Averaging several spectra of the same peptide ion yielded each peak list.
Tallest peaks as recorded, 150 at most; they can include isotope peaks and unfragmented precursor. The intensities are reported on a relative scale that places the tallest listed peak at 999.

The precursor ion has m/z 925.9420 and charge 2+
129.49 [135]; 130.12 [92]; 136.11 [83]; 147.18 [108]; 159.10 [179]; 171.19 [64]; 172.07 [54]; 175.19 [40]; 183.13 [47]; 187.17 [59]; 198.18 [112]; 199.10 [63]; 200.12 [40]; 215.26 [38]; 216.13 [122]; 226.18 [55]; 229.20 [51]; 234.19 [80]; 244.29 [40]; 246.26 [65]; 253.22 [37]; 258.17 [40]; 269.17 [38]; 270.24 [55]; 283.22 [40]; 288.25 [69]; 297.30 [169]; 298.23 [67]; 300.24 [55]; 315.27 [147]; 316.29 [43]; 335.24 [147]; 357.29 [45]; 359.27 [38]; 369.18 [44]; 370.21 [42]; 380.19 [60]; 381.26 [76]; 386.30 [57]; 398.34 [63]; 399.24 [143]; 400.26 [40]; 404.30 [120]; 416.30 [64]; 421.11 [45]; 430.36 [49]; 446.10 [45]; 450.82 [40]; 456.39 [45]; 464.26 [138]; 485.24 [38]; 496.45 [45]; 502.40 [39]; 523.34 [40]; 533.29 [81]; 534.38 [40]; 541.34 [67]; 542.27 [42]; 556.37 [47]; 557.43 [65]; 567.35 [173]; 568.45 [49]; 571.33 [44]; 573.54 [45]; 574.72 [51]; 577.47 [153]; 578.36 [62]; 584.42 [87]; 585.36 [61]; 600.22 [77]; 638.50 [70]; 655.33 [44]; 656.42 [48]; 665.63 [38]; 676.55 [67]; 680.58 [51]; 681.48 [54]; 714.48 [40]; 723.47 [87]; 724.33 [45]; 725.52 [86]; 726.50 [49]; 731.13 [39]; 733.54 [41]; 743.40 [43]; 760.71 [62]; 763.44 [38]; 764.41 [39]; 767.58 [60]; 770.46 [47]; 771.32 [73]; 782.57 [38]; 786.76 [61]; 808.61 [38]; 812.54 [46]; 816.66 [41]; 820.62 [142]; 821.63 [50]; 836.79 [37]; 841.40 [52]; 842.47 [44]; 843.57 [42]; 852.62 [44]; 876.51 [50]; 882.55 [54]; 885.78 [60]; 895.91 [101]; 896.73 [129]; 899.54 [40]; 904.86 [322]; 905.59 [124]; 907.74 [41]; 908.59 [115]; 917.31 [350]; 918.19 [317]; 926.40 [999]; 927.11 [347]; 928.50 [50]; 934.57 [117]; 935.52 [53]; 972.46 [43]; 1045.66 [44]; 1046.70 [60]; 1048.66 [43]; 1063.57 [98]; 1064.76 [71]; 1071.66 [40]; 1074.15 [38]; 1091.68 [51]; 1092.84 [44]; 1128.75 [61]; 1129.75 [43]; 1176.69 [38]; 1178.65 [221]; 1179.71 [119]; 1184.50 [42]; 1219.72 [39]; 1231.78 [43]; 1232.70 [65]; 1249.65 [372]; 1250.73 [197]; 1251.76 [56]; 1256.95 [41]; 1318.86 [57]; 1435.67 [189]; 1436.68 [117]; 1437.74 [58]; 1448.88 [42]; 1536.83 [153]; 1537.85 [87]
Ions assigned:
147.18: y1+
234.19: y2+
335.24: y3+
464.26: y4+
577.47: y5+
676.55: y6+
763.44: y7+
820.62: y8+
934.57: y9+
1063.57: y10+
1178.65: y11+
1249.65: y12+
1435.67: y13+
1536.83: y14+
216.13: b2+
315.27: b3+
416.30: b4+
130.12: y1-NH3+
198.18: b2-H2O+
297.30: b3-H2O+
398.34: b4-H2O+
399.24: b4-NH3+
584.42: b5-H2O+
655.33: b6-H2O+
656.42: b6-NH3+
770.46: b7-H2O+
771.32: b7-NH3+
917.31: precursor-H2O++
159.10: imm(W)
400.26: b4-NH3+ isotope
578.36: y5+ isotope
821.63: y8+ isotope
935.52: y9+ isotope
1064.76: y10+ isotope
1179.71: y11+ isotope
1250.73: y12+ isotope
1436.68: y13+ isotope
1537.85: y14+ isotope
Likeliest peptide: QSVTWADENGSVLETSK
Conf.: high, 99%
Modifications: none
Backbone bonds with an ion: 15 of 16
Residues the ladder does not order: Q1-S2

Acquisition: Species of origin: Zea mays. Peptides were fragmented with HCD. Fragment tolerance: 0.5 m/z.